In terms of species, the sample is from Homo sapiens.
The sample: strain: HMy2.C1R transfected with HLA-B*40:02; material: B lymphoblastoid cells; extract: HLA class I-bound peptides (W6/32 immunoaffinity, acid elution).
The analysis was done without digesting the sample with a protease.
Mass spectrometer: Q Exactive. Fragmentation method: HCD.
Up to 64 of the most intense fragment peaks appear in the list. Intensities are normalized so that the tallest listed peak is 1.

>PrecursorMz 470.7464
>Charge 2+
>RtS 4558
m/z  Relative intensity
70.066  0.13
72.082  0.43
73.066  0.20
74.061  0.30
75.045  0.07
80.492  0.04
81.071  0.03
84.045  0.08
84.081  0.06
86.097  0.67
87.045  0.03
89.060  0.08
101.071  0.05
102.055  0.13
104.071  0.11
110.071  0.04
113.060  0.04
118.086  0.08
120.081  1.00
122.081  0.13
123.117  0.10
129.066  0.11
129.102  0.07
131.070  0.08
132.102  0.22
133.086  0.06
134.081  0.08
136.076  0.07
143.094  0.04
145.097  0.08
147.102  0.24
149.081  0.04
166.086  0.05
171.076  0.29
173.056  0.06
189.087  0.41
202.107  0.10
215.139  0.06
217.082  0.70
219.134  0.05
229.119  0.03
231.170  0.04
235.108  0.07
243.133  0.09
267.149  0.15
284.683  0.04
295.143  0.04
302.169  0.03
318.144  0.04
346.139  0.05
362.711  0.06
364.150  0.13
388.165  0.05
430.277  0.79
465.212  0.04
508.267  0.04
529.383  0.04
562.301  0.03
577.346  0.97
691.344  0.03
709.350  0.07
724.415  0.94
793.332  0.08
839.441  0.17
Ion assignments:
ion	m/z
y1 +V	118.086
y4 +GRV	430.277
y5 +F	577.346
y6 +F	724.415
y6 2+	362.711
y7 +D	839.441
b2 +TD	217.082
b3 +F	364.150
b3-H2O	346.139
a1	74.061
a2	189.087
internal FF-CO	267.149
internal FF	295.143
internal FFGR	508.267
V immonium	72.082
F immonium	120.081
Top candidate: TDFFGRVV
Confidence: very strong
Modified residues: none
Precursor mass error: -3.4 ppm
Explained intensity: 59%
Bond coverage: 5 of 7
Protein match: Nuclear receptor 2C2-associated protein (NR2C2AP, Q86WQ0)
Position in protein: 121-128
Species: Homo sapiens
Neutral mass: 939.478 Da
Order not shown by the fragments: G5-V7